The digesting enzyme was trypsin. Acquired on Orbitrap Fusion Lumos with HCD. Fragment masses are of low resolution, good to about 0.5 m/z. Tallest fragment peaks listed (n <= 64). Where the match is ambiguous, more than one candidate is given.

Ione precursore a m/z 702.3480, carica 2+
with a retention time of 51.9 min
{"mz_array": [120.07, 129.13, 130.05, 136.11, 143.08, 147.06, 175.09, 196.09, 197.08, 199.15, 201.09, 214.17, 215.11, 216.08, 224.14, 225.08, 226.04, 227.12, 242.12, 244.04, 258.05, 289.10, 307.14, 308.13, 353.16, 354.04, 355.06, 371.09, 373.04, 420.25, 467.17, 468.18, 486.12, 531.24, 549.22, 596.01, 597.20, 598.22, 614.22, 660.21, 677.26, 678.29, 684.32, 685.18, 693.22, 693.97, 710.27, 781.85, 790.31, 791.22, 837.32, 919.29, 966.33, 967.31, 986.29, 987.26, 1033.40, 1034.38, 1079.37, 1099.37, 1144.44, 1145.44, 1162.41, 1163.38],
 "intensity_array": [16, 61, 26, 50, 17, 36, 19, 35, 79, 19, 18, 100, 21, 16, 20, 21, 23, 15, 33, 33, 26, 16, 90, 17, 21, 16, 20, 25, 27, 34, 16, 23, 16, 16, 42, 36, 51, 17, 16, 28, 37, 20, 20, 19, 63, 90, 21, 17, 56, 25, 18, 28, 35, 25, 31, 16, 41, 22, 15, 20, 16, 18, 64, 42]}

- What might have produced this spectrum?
  QIENELQEIC[+57.0215]K (secure)

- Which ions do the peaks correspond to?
  y1-H2O 129.13, y1 147.06, a2 214.17, b2-H2O 224.14, b2-NH3 225.08, b2 242.12, y2-H2O 289.10, y2 307.14, b3-H2O 353.16, b3 371.09, y3 420.25, b4-H2O 467.17, b4-NH3 468.18, y4-H2O 531.24, y4 549.22, b5-NH3 597.20, b5-NH3 iso1 598.22, b5 614.22, y5-NH3 660.21, y5 677.26, y5 iso1 678.29, prec-H2O++ 693.22, b6-NH3 710.27, y6 790.31, y6 iso1 791.22, b7-H2O 837.32, y7 919.29, y8 1033.40, y8 iso1 1034.38, y9-H2O 1144.44, y9-NH3 1145.44, y9 1162.41, y9 iso1 1163.38

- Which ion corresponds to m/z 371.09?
  The ion observed at m/z 371.09 is b3. It represents the first 3 residues (QIE), charge 1+.

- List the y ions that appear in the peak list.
  y1, y2, y3, y4, y5, y6, y7, y8 and y9.

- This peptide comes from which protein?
  14-3-3 domain-containing protein (A0A913Y920), residues 89 to 99.